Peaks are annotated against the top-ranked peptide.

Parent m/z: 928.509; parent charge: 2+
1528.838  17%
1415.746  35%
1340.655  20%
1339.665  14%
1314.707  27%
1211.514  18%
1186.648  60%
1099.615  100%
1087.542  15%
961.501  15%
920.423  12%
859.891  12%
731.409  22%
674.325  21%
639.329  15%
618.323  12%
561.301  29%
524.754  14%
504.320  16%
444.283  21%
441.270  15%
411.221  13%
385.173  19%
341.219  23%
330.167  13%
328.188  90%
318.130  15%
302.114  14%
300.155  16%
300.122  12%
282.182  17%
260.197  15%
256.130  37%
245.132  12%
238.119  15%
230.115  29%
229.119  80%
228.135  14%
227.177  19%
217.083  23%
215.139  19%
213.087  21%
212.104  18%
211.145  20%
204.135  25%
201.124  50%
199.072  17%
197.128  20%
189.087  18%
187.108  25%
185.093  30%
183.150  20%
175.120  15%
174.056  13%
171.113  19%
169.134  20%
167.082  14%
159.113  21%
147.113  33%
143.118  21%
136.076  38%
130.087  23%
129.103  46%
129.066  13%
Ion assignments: 175.120: y1 | 561.301: y5 | 731.409: y7 | 1099.615: y11 | 1186.648: y12 | 1314.707: y13 | 1415.746: y14 | 1528.838: y15 | 229.119: b2 | 328.188: b3 | 441.270: b4 | 201.124: a2 | 238.119: internal SPA-H2O | 256.130: internal SPA | 300.155: internal LGQ(deam)
Shortlist: {"N(deam)IVLTQSPASLAVSLGQ(deam)R": "very likely, 95%"}
Mods: deamidation on N1 and deamidation on Q17
Formula: C80H138N22O28
Calculated mass: 1855.0051 Da
Backbone bonds with an ion: 9 of 17
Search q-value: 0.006
Precursor neutral mass: 1855.003 Da
Residues the ladder does not order: N1-I2, P8-L11, A12-V13, S14-Q17

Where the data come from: The protein sample was treated with trypsin for digestion. Acquisition: HCD on Q Exactive HF.